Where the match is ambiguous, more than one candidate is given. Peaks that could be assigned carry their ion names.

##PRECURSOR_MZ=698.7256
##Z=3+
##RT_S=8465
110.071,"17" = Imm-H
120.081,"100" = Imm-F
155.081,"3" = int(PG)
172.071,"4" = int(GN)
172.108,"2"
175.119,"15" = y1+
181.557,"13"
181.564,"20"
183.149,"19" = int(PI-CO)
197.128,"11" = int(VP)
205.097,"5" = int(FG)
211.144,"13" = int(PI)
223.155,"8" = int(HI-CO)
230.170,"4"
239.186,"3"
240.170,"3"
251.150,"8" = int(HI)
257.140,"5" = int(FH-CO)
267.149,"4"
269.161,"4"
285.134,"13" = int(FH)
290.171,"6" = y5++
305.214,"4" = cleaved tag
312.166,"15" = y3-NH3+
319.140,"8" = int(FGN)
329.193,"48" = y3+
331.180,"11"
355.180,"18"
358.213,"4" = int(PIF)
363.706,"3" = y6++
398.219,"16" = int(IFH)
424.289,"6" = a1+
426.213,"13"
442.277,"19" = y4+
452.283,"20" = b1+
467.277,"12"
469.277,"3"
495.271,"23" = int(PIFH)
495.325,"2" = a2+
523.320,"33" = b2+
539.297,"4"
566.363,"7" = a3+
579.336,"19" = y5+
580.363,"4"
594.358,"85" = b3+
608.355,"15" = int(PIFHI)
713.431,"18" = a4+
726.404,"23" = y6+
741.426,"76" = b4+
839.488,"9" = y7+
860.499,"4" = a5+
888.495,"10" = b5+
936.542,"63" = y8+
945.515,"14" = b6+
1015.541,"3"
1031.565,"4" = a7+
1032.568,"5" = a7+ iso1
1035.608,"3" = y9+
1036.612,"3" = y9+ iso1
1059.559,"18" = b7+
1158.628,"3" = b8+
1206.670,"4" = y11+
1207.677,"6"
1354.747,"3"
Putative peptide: [TMTpro]-FAAFFGNVPIFHIPGR (prob. 99%)
Elemental formula: C97[13C]7H149N23[15N]2O21; Monoisotopic mass: 2093.1535 Da; Error: +0.7 ppm; Share of listed intensity explained: 86%; Backbone bonds with an ion: 14 of 15; Source protein: Pre-mRNA-splicing factor ATP-dependent RNA helicase PRP16 (DHX38, Q92620); Taxon: Homo sapiens

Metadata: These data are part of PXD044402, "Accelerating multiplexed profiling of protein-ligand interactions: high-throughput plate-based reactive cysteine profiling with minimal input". Biological source: Homo sapiens. Recorded for this sample: strain: HEK293T; material: cell lysate; extract: DBIA-labelled cysteine peptides, streptavidin enrichment. The proteins were cleaved with trypsin. Which instrument and fragmentation? Orbitrap Eclipse and HCD.